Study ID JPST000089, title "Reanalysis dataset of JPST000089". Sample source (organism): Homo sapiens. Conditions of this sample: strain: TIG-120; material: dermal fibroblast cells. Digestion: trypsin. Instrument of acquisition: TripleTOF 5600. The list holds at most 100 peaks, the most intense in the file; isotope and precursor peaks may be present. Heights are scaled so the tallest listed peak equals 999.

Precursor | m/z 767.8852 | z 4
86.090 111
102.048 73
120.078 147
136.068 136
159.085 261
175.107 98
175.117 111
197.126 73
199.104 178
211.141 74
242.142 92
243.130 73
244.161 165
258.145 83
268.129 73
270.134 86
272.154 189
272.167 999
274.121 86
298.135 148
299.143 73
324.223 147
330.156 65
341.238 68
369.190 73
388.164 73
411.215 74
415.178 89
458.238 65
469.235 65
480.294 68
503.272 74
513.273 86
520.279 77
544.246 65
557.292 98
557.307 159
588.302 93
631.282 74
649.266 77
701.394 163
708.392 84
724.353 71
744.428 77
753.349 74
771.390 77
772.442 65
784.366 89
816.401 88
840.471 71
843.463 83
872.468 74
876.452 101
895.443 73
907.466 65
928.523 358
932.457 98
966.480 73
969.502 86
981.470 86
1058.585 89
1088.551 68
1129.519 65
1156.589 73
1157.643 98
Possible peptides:
  IPIIVGDYGPMWVYPTSTFDC(cam)VVADPR (high)
Mods: carbamidomethylation on C21
Theoretical neutral mass: 3067.4824 Da
Mass error: +9.6 ppm
Organism: Homo sapiens
Peak labels: 175.117 [y1], 272.167 [y2], 458.238 [y4], 557.307 [y5], 816.401 [y7], 211.141 [b2], 324.223 [b3], 928.523 [b9], 1156.589 [b11], 369.190 [y3-H2O], 415.178 [internal PMW], 120.078 [F immonium]